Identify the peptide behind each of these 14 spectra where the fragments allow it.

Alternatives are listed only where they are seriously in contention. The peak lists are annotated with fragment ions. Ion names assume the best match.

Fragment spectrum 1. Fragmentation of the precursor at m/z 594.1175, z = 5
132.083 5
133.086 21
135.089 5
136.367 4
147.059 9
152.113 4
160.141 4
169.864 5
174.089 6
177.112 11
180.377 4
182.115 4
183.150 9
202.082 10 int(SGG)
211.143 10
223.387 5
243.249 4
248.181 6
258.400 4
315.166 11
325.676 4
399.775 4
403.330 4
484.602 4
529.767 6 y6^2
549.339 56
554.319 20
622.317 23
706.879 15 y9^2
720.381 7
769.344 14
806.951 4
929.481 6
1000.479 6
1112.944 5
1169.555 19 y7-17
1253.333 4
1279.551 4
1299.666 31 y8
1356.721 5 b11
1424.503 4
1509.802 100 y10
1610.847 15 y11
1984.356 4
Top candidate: (+229.16)-NSLC(+71.04)PSGGNILTPLLQQDC(+71.04)HQK(+229.16)
ID confidence: 60%
Lower-ranked matches: another sequence or form, 40%

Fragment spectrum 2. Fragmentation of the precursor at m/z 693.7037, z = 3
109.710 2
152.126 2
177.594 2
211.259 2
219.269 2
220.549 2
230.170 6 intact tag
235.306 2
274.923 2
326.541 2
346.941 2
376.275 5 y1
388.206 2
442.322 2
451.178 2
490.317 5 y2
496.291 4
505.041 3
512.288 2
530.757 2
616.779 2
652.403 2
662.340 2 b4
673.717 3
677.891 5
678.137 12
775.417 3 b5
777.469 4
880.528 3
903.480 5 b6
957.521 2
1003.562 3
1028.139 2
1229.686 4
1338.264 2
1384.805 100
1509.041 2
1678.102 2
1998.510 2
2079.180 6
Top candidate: (+229.16)-VM(+15.99)EGLQVGNEC(+71.04)LNK(+229.16)
ID confidence: 90%
Mass error: -0.6 ppm | Bonds covered: 5 of 13

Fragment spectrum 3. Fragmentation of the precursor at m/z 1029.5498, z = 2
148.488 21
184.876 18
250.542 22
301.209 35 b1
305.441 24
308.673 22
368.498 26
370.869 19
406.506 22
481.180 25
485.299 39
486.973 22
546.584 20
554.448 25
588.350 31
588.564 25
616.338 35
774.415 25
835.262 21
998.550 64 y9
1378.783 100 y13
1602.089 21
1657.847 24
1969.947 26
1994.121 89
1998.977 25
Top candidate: (+229.16)-AMTM(+15.99)PPVSQPEGSIVLR
ID confidence: 40%
Lower-ranked matches: (+229.16)-AM(+15.99)TMPPVSQPEGSIVLR, 20%; another sequence or form, 40%
These differ only in where the modification sits.

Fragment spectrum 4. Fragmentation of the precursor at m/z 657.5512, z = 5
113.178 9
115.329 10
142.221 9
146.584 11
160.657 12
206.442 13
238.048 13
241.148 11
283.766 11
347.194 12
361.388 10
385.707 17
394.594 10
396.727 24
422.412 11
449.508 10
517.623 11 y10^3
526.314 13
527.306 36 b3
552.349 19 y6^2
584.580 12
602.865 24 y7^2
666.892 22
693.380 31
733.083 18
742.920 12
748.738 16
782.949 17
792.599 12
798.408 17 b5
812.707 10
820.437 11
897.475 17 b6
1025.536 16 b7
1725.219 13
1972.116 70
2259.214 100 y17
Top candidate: (+229.16)-EPAPC(+71.04)VQPPTVEANAM(+15.99)QTGDK(+229.16)TPK(+229.16)
ID confidence: 90%
Mass error: -0.0 ppm | Bonds covered: 7 of 23

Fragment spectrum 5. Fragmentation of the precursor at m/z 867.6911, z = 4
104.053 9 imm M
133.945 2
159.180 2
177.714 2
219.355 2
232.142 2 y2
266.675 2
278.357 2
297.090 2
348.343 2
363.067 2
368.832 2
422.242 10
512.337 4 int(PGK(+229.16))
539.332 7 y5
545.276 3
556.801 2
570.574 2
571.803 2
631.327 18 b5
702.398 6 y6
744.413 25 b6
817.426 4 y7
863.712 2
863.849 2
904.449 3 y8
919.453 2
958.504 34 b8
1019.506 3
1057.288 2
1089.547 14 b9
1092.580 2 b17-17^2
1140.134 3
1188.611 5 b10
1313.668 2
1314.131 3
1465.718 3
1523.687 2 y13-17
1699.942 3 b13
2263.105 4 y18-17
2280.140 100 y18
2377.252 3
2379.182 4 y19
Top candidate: (+229.16)-SGDAAIVDMVPGK(+229.16)PMC(+71.04)VESFSDYPPLGR
ID confidence: 90%
Mass error: +0.4 ppm | Bonds covered: 11 of 27

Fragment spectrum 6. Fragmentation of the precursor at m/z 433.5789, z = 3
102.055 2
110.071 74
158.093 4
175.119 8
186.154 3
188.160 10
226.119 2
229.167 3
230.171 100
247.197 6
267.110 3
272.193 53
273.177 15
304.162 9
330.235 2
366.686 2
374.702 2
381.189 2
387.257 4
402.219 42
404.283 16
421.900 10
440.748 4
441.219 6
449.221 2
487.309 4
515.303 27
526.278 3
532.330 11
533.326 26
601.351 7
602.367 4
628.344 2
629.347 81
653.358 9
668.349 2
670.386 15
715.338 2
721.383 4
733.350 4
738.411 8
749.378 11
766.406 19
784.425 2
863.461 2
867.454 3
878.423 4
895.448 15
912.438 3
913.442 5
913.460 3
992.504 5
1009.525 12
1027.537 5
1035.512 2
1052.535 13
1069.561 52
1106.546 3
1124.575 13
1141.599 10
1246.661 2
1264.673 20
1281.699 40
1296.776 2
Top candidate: unassigned

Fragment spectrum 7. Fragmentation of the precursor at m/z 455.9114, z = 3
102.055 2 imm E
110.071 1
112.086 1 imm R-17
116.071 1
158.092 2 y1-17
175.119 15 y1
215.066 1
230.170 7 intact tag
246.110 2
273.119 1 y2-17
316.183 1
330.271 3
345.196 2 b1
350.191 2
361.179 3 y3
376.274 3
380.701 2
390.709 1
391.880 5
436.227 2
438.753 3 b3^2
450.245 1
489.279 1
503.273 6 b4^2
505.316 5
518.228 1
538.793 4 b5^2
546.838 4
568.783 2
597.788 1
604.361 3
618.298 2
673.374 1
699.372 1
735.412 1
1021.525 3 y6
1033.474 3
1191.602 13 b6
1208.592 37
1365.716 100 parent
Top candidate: (+229.16)-DC(+71.04)K(+229.16)EADR
ID confidence: 70%
Lower-ranked matches: another sequence or form, 30%

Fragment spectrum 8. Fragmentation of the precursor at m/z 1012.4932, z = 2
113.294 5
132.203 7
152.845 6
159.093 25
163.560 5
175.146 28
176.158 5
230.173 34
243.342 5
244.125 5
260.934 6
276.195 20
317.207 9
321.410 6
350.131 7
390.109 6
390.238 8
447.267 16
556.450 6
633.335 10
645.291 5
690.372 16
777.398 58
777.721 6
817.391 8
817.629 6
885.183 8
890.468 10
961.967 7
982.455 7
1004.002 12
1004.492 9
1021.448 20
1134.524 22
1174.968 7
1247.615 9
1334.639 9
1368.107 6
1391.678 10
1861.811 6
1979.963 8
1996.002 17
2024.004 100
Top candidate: unknown

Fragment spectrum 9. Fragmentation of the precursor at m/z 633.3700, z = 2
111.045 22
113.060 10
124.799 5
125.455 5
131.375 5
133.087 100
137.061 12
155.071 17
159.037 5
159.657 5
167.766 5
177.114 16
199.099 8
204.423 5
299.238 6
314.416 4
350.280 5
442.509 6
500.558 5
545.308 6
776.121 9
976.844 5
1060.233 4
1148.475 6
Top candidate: no peptide assigned

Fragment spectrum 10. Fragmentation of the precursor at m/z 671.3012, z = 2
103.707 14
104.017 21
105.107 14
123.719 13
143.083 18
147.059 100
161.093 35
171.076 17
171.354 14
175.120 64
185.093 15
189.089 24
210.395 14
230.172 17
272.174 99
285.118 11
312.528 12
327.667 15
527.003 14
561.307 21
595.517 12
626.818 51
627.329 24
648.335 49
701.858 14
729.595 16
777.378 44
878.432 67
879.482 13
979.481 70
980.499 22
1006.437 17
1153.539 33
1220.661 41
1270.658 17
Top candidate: no peptide assigned

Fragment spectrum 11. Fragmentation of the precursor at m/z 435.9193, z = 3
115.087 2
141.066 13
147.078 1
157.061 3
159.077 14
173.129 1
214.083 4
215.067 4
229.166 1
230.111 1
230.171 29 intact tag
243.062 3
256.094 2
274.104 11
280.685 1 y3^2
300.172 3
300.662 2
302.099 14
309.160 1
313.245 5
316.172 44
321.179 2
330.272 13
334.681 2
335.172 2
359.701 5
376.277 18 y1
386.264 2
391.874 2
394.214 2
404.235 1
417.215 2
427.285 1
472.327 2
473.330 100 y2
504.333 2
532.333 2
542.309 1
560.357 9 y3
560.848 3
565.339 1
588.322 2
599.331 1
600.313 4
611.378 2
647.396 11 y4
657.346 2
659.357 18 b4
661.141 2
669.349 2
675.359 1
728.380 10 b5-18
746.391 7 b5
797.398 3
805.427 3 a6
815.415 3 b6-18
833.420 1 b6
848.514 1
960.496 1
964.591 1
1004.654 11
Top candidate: (+229.16)-LNDSSSPK(+229.16)
ID confidence: 50%
Lower-ranked matches: another sequence or form, 50%

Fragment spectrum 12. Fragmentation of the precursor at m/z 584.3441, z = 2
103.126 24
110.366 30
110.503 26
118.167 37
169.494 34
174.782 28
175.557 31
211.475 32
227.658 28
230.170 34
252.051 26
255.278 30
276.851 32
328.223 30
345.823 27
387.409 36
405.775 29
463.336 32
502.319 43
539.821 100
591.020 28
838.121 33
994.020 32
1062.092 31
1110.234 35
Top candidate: no peptide assigned

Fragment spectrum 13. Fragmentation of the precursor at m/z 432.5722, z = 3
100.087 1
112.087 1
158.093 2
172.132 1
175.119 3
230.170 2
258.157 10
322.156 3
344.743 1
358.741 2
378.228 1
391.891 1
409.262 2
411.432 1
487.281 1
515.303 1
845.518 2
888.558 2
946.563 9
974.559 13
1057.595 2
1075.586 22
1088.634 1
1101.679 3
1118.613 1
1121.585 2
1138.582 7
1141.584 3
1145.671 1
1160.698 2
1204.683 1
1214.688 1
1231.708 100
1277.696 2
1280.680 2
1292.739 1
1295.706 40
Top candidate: no reliable match

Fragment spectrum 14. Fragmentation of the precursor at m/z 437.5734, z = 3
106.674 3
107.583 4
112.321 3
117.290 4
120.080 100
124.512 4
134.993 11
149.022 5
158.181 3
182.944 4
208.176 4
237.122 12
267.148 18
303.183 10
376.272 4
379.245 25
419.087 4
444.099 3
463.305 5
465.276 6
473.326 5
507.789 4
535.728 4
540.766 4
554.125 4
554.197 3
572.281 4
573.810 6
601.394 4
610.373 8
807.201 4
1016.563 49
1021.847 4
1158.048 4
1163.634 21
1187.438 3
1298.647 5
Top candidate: unidentified

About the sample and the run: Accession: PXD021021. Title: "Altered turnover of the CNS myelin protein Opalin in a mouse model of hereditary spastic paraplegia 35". Species of origin: Mus musculus. Enzyme: trypsin. Run on LTQ Orbitrap Velos. Peaks come from MaxQuant's processed lists, in which most multiply charged fragments are given as 1+.